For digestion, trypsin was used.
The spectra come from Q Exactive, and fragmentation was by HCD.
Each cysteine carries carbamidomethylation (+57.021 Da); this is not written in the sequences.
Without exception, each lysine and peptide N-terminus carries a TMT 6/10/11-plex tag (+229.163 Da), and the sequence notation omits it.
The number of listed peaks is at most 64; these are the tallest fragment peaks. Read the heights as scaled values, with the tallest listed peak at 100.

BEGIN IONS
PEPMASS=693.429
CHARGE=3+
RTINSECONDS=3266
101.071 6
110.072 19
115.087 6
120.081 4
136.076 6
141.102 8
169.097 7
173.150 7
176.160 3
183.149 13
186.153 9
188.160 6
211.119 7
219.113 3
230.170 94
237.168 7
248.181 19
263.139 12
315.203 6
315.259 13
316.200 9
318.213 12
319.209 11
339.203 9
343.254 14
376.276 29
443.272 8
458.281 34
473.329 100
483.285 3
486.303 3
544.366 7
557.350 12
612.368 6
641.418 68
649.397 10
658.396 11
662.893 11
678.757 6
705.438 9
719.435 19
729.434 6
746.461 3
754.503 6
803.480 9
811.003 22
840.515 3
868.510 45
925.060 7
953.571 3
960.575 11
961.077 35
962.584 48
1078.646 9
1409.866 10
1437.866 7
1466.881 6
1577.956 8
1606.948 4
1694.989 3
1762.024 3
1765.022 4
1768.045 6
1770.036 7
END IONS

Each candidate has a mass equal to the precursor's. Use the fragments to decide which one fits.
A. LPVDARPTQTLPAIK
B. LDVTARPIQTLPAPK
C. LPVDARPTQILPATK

B, i.e. LDVTARPIQTLPAPK.

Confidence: 0.99
Identified fragments: y2 at 473.329, cleaved tag at 230.170, y4 at 641.418, y14(2+) at 868.510, b2 at 458.281, y1 at 376.276, y13(2+) at 811.003, b11(2+) at 719.435, b1 at 343.254, a1 at 315.259, b3 at 557.350, b10(2+) at 662.893, b4 at 658.396, a11 at 1409.866, b13(2+) at 803.480, int. PIQ at 339.203, b8-17 at 1078.646, b6(2+) at 443.272, int. PA-28 at 141.102, b11 at 1437.866, y3 at 544.366, int. PA at 169.097, y2(2+) at 237.168, b5 at 729.434, immonium Q at 101.071, y5 at 754.503, b9(2+) at 612.368, b7-17(2+) at 483.285